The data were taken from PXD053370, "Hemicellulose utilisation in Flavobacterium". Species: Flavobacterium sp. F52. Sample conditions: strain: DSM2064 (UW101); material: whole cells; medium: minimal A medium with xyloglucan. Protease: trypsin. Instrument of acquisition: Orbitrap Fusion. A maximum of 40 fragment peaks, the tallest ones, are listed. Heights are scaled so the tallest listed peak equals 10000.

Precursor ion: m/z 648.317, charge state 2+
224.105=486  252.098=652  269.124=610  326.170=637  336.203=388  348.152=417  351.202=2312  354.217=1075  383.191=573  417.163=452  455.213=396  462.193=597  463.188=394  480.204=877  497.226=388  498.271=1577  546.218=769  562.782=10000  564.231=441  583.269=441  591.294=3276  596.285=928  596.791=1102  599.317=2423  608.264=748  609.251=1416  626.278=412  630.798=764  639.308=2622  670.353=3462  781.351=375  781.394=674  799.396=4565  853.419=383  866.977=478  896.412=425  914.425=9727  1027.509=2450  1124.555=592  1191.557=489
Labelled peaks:
  351.202 y3 +FGK
  498.271 y4 +F
  599.317 y5 +T
  670.353 y6 +A
  799.396 y7 +E
  914.425 y8 +D
  1027.509 y9 +L
  1124.555 y10 +P
  562.782 y10 2+
  591.294 y11 2+ +G
  269.124 b3 +NGP
  626.278 b6 +LDE
  896.412 y8-H2O
  252.098 b3-NH3
  480.204 b5-NH3
  608.264 b6-H2O
  609.251 b6-NH3
  639.308 prec-H2O 2+
  326.170 int PLD
  383.191 int GPLD
  417.163 int DEAT
  455.213 int PLDE
Call: NGPLDEATFFGK (very high)
Mods: none
Molecular formula: C59H86N14O19
Calculated monoisotopic mass: 1294.6194 Da